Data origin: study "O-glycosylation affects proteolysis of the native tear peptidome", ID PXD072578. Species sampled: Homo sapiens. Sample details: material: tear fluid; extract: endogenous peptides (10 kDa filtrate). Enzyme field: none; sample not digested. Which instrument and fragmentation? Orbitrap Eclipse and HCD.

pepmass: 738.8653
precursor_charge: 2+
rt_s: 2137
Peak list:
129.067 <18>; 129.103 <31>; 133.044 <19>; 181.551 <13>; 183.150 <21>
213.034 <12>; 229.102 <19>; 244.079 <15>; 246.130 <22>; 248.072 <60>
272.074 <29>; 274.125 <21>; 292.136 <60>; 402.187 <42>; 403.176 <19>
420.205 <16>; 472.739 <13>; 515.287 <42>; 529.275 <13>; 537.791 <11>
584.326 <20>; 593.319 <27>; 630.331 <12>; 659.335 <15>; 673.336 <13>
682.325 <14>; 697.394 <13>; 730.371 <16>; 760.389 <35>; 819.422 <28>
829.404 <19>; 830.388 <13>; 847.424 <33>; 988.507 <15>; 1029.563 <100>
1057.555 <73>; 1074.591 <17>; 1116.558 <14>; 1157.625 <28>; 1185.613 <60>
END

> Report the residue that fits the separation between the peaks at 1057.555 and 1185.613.
gap=128.058; residue=glutamine (Q); residue mass=128.059

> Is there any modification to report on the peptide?
Yes, it carries carbamidomethylation on C2 and carbamidomethylation on C11.

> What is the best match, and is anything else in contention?
SC[Carbamidomethyl]IKRDSPIQC[Carbamidomethyl]I
Est. probability: 99%
Next best: none

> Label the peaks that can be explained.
[(292.136, "y2"), (630.331, "y5"), (988.507, "y8"), (248.072, "b2"), (760.389, "b6"), (847.424, "b7"), (472.739, "b8^2"), (1057.555, "b9"), (529.275, "b9^2"), (1185.613, "b10"), (593.319, "b10^2"), (673.336, "b11^2"), (274.125, "y2-H2O"), (402.187, "y3-H2O"), (403.176, "y3-NH3"), (829.404, "b7-H2O"), (830.388, "b7-NH3"), (819.422, "a7"), (1029.563, "a9"), (1157.625, "a10"), (730.371, "prec-NH3^2"), (133.044, "imm(C(cam))")]

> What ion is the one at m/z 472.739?
That peak, m/z 472.739, is b8^2: the first 8 residues (SCIKRDSP), charge 2+.